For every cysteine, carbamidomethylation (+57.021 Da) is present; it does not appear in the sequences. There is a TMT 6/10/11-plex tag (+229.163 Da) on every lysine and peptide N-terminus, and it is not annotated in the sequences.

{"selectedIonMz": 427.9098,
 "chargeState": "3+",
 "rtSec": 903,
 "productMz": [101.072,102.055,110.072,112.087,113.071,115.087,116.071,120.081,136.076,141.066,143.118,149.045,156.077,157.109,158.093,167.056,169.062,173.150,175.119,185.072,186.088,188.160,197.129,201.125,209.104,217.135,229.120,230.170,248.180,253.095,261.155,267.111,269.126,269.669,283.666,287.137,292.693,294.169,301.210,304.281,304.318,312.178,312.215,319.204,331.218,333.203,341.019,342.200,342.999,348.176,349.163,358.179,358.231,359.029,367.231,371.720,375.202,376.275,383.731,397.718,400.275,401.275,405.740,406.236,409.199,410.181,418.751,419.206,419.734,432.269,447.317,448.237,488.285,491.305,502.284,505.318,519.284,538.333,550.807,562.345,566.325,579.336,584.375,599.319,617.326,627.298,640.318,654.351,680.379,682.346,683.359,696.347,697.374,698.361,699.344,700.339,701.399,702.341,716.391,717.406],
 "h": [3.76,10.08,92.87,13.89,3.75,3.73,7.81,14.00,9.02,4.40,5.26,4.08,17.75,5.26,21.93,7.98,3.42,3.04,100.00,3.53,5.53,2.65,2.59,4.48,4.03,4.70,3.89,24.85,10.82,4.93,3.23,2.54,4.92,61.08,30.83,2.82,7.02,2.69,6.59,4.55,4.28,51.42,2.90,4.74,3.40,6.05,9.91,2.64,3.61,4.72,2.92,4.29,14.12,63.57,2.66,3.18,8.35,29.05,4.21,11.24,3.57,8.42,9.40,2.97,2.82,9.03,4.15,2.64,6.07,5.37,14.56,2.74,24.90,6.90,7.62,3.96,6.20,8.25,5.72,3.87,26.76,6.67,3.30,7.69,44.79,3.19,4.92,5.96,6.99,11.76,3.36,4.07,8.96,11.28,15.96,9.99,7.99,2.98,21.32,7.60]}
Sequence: QAHVELAER
Confidence in the match: 99%
Other contenders: none
PTMs: only the fixed ones
Chemical formula: C52[13C]4H93N16[15N]O17
Intensity explained: 44%
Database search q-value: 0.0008
From protein: DNA polymerase delta catalytic subunit (Pold1, O54747)
Position in protein: 894-902
Taxon: Rattus norvegicus
Observed mass: 1280.708 Da
Order not fixed by the main ion series: A2-H3, A7-E8
Peak identities: imm(Q) = 101.072, imm(E) = 102.055, imm(H) = 110.072, imm(R-NH3) = 112.087, y1-H2O = 157.109, y1-NH3 = 158.093, y1 = 175.119, whole tag = 230.170, b3(2+) = 283.666, y2-NH3 = 287.137, b4(2+) = 333.203, int(VEL) = 342.200, y3-NH3 = 358.179, b1 = 358.231, y3 = 375.202, b5(2+) = 397.718, a2 = 401.275, y4 = 488.285, a3 = 538.333, b3 = 566.325, y5-H2O = 599.319, y5 = 617.326, y6 = 716.391

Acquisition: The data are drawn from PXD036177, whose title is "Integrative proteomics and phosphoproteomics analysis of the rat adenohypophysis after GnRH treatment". Sample from Rattus norvegicus. Experimental condition: material: adenohypophysis; multiplexed conditions: negative control and GnRH (gonadorelin) treated. Protein digestion was performed with trypsin. Data were collected with HCD fragmentation on Q Exactive HF.